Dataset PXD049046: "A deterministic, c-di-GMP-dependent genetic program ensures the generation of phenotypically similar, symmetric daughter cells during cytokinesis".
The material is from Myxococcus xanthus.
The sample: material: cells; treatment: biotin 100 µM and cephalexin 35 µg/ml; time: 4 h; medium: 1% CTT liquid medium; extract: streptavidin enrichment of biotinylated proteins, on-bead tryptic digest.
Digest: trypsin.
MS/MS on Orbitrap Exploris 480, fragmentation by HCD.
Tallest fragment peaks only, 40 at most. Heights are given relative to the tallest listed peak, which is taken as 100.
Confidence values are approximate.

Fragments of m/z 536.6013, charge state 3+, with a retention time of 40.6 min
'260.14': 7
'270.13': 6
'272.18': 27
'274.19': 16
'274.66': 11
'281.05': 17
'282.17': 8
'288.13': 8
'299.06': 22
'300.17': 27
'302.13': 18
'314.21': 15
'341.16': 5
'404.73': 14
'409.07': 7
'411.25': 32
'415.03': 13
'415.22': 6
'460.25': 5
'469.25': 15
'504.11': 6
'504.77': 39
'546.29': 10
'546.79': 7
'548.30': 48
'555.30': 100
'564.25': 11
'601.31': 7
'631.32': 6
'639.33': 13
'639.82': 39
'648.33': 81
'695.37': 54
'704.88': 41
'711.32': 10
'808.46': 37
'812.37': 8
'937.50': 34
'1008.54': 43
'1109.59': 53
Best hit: HDVIAFLTFMEER 0.90
Modifications: none
Molecular formula: C73H110N18O21S
Theoretical neutral mass: 1606.7814 Da
Precursor mass error: +0.4 ppm
Bonds covered: 3 of 12
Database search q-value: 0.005
Explained peaks: 564.25 y4, 711.32 y5, 812.37 y6
Likely interfering peptide: SLLWTAELFHHVR (3+), giving 274.19 y2, 314.21 b3, 411.25 y3, 548.30 y4, 695.37 y5, 808.46 y6, 937.50 y7, 1008.54 y8, 1109.59 y9